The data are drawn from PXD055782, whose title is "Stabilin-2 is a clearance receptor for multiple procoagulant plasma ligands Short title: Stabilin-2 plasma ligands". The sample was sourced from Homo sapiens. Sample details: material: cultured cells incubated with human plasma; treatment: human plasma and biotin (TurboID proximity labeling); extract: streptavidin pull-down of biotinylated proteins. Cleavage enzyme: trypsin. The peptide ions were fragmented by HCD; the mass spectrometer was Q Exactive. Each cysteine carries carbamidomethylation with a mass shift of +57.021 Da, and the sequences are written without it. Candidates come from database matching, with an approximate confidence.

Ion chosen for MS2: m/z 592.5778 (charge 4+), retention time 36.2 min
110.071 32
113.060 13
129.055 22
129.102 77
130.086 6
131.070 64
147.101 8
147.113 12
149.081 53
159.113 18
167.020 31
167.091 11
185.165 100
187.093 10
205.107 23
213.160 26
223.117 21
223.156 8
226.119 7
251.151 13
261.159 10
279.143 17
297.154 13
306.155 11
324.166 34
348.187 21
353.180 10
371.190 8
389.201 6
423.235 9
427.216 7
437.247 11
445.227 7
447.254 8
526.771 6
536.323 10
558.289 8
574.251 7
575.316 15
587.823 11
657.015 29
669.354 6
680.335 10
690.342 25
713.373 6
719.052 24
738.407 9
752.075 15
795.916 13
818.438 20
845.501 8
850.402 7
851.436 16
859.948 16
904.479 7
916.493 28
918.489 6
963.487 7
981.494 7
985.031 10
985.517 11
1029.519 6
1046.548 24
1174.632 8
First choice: IVSVHLQDSTLKEVKDQVSNK
Confidence: 99%
Alternative assignments: n/a
Mods: none; Chemical formula: C102H175N29O35; Calculated monoisotopic mass: 2366.2805 Da; Bonds covered: 16 of 20; Source protein: Biotin--protein ligase (HLCS, P50747); Position in protein: 16-36; Species: Homo sapiens; Observed mass: 2366.282 Da; Residues the ladder does not order: S3-V4, S9-L11, E13-V14
Peaks accounted for:
- 185.165: a2
- 129.102: y1-18
- 324.166: int(SVH)
- 110.071: imm(H)
- 657.015: y17^3+
- 916.493: y16^2+
- 213.160: b2
- 690.342: y6
- 719.052: y19^3+
- 1046.548: y9
- 348.187: y3
- 818.438: y7
- 859.948: y15^2+
- 851.436: y15-17^2+
- 752.075: y20^3+
- 575.316: y5
- 251.151: int(HL)
- 795.916: y14^2+
- 147.113: y1
- 587.823: y10^2+
- 306.155: int(SVH-18)
- 261.159: y2
- 985.031: y17^2+
- 536.323: b5
- 738.407: y13^2+
- 423.235: int(VSVH)
- 1174.632: y10
- 447.254: y4
- 558.289: y5-17
- 223.156: int(HL-28)
- 130.086: y1-17
- 1029.519: y9-17